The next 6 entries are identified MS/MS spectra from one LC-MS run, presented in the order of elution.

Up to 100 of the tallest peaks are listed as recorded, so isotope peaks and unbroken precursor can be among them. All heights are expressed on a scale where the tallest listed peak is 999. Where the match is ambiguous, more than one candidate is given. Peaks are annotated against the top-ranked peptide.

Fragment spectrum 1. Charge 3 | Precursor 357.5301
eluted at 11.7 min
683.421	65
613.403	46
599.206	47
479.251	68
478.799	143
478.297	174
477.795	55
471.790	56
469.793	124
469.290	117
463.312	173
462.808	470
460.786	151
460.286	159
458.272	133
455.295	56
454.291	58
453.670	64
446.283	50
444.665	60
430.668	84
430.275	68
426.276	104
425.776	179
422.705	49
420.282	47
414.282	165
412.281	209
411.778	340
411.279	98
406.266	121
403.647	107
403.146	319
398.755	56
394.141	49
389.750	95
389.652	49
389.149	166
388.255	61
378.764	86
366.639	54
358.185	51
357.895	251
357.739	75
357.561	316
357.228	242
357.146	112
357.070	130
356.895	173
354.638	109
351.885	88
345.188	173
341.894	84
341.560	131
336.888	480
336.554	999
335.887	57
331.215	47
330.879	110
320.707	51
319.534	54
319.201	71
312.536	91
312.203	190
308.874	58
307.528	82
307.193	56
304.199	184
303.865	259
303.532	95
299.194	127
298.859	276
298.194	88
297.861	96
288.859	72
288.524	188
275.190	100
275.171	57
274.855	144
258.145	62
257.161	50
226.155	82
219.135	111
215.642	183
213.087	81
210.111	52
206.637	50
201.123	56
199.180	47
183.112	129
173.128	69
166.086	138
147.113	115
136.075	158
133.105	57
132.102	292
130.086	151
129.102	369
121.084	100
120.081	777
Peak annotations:
- 147.113: y1 +K
- 183.112: y3++ +FA
- 422.705: y7++
- 479.251: y8++ +I
- 129.102: y1-H2O
- 130.086: y1-NH3
- 201.123: y2-NH3
- 199.180: a2
- 120.081: imm F
- 121.084: imm F M+1
Match: IINNHNFAK (prob. 0.90)
Probable co-eluting peptide: STRIPKIQK [z=3] - y2 275.171, b3 345.188, y3 388.255, b4 458.272, y5 613.403, b6 683.421

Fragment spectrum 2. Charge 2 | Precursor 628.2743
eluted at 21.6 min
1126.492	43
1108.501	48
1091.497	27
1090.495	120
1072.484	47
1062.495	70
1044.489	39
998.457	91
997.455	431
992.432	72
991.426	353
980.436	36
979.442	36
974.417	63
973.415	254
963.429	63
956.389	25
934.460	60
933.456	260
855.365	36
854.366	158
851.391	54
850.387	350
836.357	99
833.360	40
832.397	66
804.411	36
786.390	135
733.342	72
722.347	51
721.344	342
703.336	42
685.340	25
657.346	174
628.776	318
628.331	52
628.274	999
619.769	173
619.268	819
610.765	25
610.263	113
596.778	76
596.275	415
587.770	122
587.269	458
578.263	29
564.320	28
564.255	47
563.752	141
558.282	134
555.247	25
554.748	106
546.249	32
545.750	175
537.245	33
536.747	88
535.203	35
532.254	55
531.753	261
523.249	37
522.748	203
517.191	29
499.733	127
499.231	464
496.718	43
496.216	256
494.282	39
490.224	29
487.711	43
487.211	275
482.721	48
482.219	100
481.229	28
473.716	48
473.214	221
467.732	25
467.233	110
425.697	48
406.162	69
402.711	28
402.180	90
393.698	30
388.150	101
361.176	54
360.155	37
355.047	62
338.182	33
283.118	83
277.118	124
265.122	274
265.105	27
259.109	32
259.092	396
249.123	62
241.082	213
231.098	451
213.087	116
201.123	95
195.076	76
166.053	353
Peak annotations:
- 166.053: y1 +M(ox)
- 265.122: y2 +V
- 402.180: y3 +H
- 558.282: y4 +R
- 721.344: y5 +Y
- 361.176: y5++
- 850.387: y6 +E
- 425.697: y6++
- 997.455: y7 +F
- 499.231: y7++
- 1126.492: y8 +E
- 563.752: y8++
- 259.092: b2 +EE
- 406.162: b3 +F
- 535.203: b4 +E
- 854.366: b6 +YR
- 991.426: b7 +H
- 496.216: b7++
- 1090.495: b8 +V
- 545.750: b8++
- 201.123: y2-CH4SO
- 338.182: y3-CH4SO
- 494.282: y4-CH4SO
- 657.346: y5-CH4SO
- 786.390: y6-CH4SO
- 833.360: y6-NH3
- 393.698: y6-CH4SO++
- 933.456: y7-CH4SO
- 979.442: y7-H2O
- 980.436: y7-NH3
- 467.233: y7-CH4SO++
- 490.224: y7-H2O++
- 531.753: y8-CH4SO++
- 554.748: y8-H2O++
- 241.082: b2-H2O
- 388.150: b3-H2O
- 517.191: b4-H2O
- 836.357: b6-H2O
- 973.415: b7-H2O
- 487.211: b7-H2O++
- 1072.484: b8-H2O
- 536.747: b8-H2O++
- 231.098: a2
- 963.429: a7
- 1062.495: a8
- 596.275: parent-CH4SO++
- 619.268: parent-H2O++
- 628.274: parent++
- 249.123: internal-EF-CO
- 259.109: internal-EF-H2O
- 277.118: internal-EF
- 467.732: y7-CH4SO++ M+1
- 487.711: b7-H2O++ M+1
- 496.718: b7++ M+1
- 499.733: y7++ M+1
- 532.254: y8-CH4SO++ M+1
- 537.245: b8-H2O++ M+1
- 546.249: b8++ M+1
- 555.247: y8-H2O++ M+1
- 564.255: y8++ M+1
- 596.778: parent-CH4SO++ M+1
- 619.769: parent-H2O++ M+1
- 628.776: parent++ M+1
- 722.347: y5 M+1
- 851.391: y6 M+1
- 855.365: b6 M+1
- 934.460: y7-CH4SO M+1
- 974.417: b7-H2O M+1
- 992.432: b7 M+1
- 998.457: y7 M+1
- 1091.497: b8 M+1
Match: EEFEYRHVM(ox) (prob. 0.99)

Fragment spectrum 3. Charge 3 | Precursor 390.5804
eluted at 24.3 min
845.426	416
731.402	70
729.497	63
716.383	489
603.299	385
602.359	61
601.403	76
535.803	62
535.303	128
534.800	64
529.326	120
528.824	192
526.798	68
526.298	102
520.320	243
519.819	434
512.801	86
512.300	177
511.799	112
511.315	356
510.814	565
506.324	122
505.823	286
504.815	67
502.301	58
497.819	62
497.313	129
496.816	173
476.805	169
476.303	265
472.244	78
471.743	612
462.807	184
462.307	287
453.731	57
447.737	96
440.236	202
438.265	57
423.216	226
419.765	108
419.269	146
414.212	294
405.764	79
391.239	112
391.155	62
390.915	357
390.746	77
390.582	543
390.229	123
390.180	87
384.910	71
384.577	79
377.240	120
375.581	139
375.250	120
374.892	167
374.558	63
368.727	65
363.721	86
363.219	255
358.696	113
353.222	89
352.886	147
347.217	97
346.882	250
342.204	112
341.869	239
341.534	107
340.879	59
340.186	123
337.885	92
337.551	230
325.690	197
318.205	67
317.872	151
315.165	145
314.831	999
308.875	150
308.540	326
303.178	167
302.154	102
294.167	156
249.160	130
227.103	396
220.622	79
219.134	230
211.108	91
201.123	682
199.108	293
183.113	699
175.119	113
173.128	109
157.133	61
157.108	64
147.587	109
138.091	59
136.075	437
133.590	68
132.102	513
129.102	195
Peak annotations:
- 132.102: y1 +L
- 219.134: y2 +S
- 601.403: y5 +RIL
- 729.497: y6 +K
- 294.167: b2 +RH
- 147.587: b2++
- 363.219: b5++ +FKR
- 419.765: b6++ +I
- 476.303: b7++ +L
- 519.819: b8++ +S
- 201.123: y2-H2O
- 510.814: b8-H2O++
- 384.577: parent-H2O+++
- 390.582: parent+++
- 363.721: b5++ M+1
- 384.910: parent-H2O+++ M+1
- 390.915: parent+++ M+1
- 476.805: b7++ M+1
- 511.315: b8-H2O++ M+1
- 520.320: b8++ M+1
Match: RHFKRILSL (prob. 0.99)
Probable co-eluting peptide: EVPELYHQR [z=3] - y1 175.119, y2 303.178, y3 440.236, y4 603.299, y5 716.383, y6 845.426

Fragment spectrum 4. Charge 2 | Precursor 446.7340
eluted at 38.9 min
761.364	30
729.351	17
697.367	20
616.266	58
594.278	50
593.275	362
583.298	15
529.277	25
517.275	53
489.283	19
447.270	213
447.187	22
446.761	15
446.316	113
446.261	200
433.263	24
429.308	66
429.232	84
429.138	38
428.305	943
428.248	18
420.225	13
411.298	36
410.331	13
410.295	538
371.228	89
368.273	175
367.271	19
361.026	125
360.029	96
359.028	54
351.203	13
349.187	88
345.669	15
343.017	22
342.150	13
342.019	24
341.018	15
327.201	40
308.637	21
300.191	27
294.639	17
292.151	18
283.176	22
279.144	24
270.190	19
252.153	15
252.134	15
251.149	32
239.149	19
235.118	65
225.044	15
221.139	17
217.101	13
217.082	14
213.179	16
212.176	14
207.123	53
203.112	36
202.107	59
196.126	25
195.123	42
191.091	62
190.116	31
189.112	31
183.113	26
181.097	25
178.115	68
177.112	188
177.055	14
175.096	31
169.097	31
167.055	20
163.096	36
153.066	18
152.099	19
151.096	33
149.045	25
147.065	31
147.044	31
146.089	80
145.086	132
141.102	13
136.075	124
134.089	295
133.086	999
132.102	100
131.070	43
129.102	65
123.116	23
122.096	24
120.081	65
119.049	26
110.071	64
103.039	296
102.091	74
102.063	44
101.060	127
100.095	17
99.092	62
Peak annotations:
- 132.102: y1 +L
- 300.191: y3 +PA
- 342.150: b3 +M(ox)PP
- 593.275: b6 +PPG
- 761.364: b8 +PA
- 181.097: b2-CH4SO
- 529.277: b6-CH4SO
- 697.367: b8-CH4SO
- 217.101: a2
- 594.278: b6 M+1
Match: M(ox)PPPPGPAL (prob. 0.90)

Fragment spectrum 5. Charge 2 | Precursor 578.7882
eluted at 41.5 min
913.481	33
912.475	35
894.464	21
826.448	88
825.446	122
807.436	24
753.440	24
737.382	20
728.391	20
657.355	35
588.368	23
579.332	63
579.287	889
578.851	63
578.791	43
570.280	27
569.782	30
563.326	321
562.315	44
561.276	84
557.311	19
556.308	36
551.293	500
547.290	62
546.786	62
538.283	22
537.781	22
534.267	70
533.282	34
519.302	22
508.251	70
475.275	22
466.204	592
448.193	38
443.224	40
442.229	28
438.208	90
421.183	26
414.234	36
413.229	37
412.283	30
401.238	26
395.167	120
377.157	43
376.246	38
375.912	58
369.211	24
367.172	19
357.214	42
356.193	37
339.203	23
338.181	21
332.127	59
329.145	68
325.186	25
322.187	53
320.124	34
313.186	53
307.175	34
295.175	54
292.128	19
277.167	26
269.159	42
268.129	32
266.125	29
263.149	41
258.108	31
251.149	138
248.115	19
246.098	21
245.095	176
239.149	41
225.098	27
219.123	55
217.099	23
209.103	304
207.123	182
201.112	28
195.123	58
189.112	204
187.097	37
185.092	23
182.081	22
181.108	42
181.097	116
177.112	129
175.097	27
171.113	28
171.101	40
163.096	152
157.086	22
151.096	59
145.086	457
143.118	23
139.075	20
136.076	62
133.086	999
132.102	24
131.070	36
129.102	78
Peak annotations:
- 132.102: y1 +L
- 356.193: y3 +HS
- 443.224: y4 +S
- 556.308: y5 +L
- 657.355: y6 +T
- 728.391: y7 +A
- 825.446: y8 +P
- 413.229: y8++
- 912.475: y9 +S
- 245.095: b2 +M(ox)P
- 332.127: b3 +S
- 338.181: y3-H2O
- 807.436: y8-H2O
- 894.464: y9-H2O
- 181.097: b2-CH4SO
- 268.129: b3-CH4SO
- 737.382: b8-CH4SO
- 217.099: a2
- 546.786: parent-CH4SO++
- 569.782: parent-H2O++
- 246.098: b2 M+1
- 547.290: parent-CH4SO++ M+1
- 557.311: y5 M+1
- 570.280: parent-H2O++ M+1
- 826.448: y8 M+1
- 913.481: y9 M+1
Match: M(ox)PSPATLSHSL (prob. 0.90)

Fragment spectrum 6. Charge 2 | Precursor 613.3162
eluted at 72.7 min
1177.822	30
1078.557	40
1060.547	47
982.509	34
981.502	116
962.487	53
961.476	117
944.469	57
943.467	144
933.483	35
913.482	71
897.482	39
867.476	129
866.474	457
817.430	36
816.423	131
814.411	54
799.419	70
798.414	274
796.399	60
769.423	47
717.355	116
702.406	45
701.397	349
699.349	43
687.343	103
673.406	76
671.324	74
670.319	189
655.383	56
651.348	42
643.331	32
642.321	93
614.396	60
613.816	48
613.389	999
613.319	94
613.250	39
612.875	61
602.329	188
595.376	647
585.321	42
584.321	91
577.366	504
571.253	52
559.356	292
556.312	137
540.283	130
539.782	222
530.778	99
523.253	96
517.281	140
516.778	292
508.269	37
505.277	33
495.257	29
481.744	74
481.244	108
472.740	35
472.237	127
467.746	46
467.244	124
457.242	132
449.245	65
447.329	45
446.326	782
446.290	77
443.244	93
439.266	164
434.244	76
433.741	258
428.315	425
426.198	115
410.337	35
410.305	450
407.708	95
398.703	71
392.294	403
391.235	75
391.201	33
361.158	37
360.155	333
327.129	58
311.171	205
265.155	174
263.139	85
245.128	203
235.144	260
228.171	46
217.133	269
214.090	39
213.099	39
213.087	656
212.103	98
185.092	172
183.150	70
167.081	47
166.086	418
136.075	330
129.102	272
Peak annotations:
- 166.086: y1 +F
- 265.155: y2 +V
- 556.312: y4 +KY
- 655.383: y5 +V
- 769.423: y6 +N
- 866.474: y7 +P
- 433.741: y7++
- 981.502: y8 +D
- 1078.557: y9 +P
- 539.782: y9++
- 245.128: b2 +FP
- 360.155: b3 +D
- 571.253: b5 +PN
- 670.319: b6 +V
- 798.414: b7 +K
- 961.476: b8 +Y
- 481.244: b8++
- 1060.547: b9 +V
- 530.778: b9++
- 391.201: b7-NH3++
- 943.467: b8-H2O
- 472.237: b8-H2O++
- 217.133: a2
- 642.321: a6
- 933.483: a8
- 613.319: parent++
- 311.171: internal-PNV
- 327.129: internal-DPN
- 391.235: internal-VKY
- 426.198: internal-DPNV
- 439.266: internal-PNVK
- 505.277: internal-NVKY
- 523.253: internal-PDPNV
- 602.329: internal-PNVKY
- 651.348: internal-PDPNVK
- 701.397: internal-PNVKYV
- 136.075: imm Y
- 361.158: b3 M+1
- 434.244: y7++ M+1
- 472.740: b8-H2O++ M+1
- 481.744: b8++ M+1
- 540.283: y9++ M+1
- 613.816: parent++ M+1
- 671.324: b6 M+1
- 702.406: internal-PNVKYV M+1
- 799.419: b7 M+1
- 867.476: y7 M+1
- 944.469: b8-H2O M+1
- 962.487: b8 M+1
- 982.509: y8 M+1
Match: FPDPNVKYVF (prob. 0.99)

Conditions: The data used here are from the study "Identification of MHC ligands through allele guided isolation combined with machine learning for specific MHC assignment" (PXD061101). Sample: Homo sapiens. W6/32 immunoprecipitation of MHC class I from CHAPS lysates, TFA elution, split onto C18 Sep-Pak with 5/20/35/50% ACN or sequential elution, C18 desalting; nanoLC (EASY-nLC 1200, C18-AQ, 44 min) on Orbitrap Exploris 480 / Q Exactive, DDA. Conditions of this sample: strain: LP-1; material: cell line MHC class I immunopeptides; extract: 35% acetonitrile C18 elution. Digestion: none; peptides measured without protease treatment. The fragmentation method was HCD.